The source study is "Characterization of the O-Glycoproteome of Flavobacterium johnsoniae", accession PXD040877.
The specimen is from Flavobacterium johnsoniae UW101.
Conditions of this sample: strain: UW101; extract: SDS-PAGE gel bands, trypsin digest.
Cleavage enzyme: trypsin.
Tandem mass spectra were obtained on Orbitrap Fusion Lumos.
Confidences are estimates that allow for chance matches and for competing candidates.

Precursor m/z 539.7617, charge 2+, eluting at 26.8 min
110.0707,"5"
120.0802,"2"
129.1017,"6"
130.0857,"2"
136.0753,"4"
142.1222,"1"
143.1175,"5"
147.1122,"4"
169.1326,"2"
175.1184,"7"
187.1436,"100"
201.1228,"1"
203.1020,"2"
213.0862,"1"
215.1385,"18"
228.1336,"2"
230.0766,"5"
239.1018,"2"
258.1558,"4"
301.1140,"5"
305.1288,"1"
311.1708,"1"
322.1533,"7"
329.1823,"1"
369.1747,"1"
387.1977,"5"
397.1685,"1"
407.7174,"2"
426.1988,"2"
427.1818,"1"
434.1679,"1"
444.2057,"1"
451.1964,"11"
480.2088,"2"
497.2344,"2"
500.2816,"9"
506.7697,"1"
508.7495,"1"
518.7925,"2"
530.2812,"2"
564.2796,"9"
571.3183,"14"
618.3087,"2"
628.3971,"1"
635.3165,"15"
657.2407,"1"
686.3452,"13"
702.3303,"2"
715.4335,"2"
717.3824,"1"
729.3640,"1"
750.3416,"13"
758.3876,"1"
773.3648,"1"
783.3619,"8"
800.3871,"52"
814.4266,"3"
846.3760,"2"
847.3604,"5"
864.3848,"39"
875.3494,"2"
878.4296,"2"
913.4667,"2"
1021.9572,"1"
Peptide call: TLNDAIEM[+15.9949]R (0.99)
Precursor error: -3.3 ppm
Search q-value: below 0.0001
Peak labels:
110.0707,"5" = ?
120.0802,"2" = ?
129.1017,"6" = ?
130.0857,"2" = ?
136.0753,"4" = ?
142.1222,"1" = ?
143.1175,"5" = ?
147.1122,"4" = ?
169.1326,"2" = ?
175.1184,"7" = y1
187.1436,"100" = a2
201.1228,"1" = ?
203.1020,"2" = ?
213.0862,"1" = ?
215.1385,"18" = b2
228.1336,"2" = LN internal
230.0766,"5" = ND internal
239.1018,"2" = ?
258.1558,"4" = y2-CH4SO
301.1140,"5" = NDA internal
305.1288,"1" = y2-NH3
311.1708,"1" = b3-H2O
322.1533,"7" = y2
329.1823,"1" = b3
369.1747,"1" = ?
387.1977,"5" = y3-CH4SO
397.1685,"1" = ?
407.7174,"2" = ?
426.1988,"2" = b4-H2O
427.1818,"1" = b4-NH3
434.1679,"1" = y3-NH3
444.2057,"1" = b4
451.1964,"11" = y3
480.2088,"2" = ?
497.2344,"2" = b5-H2O
500.2816,"9" = y4-CH4SO
506.7697,"1" = ?
508.7495,"1" = ?
518.7925,"2" = ?
530.2812,"2" = ?
564.2796,"9" = y4
571.3183,"14" = y5-CH4SO
618.3087,"2" = ?
628.3971,"1" = ?
635.3165,"15" = y5
657.2407,"1" = ?
686.3452,"13" = y6-CH4SO
702.3303,"2" = ?
715.4335,"2" = ?
717.3824,"1" = ?
729.3640,"1" = ?
750.3416,"13" = y6
758.3876,"1" = ?
773.3648,"1" = ?
783.3619,"8" = ?
800.3871,"52" = y7-CH4SO
814.4266,"3" = ?
846.3760,"2" = y7-H2O
847.3604,"5" = y7-NH3
864.3848,"39" = y7
875.3494,"2" = ?
878.4296,"2" = ?
913.4667,"2" = y8-CH4SO
1021.9572,"1" = ?